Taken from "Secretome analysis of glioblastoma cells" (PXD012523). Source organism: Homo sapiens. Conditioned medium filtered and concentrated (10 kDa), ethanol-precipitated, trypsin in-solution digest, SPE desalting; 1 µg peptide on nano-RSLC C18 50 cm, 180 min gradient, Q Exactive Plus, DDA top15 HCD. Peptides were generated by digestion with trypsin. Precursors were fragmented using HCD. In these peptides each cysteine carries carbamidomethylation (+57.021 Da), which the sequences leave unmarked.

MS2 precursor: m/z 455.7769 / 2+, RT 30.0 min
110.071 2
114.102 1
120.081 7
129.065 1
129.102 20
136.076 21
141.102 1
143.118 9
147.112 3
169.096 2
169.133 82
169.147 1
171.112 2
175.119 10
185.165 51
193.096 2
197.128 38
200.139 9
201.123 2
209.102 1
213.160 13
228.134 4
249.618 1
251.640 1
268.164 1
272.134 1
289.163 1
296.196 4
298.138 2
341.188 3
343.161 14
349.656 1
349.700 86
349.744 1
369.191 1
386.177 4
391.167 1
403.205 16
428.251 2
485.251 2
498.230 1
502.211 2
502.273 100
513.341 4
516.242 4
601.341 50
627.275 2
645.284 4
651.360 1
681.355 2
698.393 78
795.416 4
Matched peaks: y1 +R = 175.119 | y2 +N = 289.163 | y3 +N = 403.205 | y4 +V = 502.273 | y4(2+) = 251.640 | y5 +V = 601.341 | y6 +P = 698.393 | y6(2+) = 349.700 | b2 +LV = 213.160 | y2-NH3 = 272.134 | y3-NH3 = 386.177 | y4-NH3 = 485.251 | y6-NH3(2+) = 341.188 | a2 = 185.165 | int VP-CO = 169.133 | int VP = 197.128 | int VPV = 296.196
First choice: LVPVVNNR - 99%
Calculated mass: 909.5396 Da; Share of listed intensity explained: 80%; Backbone bonds with an ion: 6 of 7; Protein match: Dystroglycan 1 (DAG1, Q14118); Neutral mass: 909.539 Da; Stretches of unproven order: L1-V2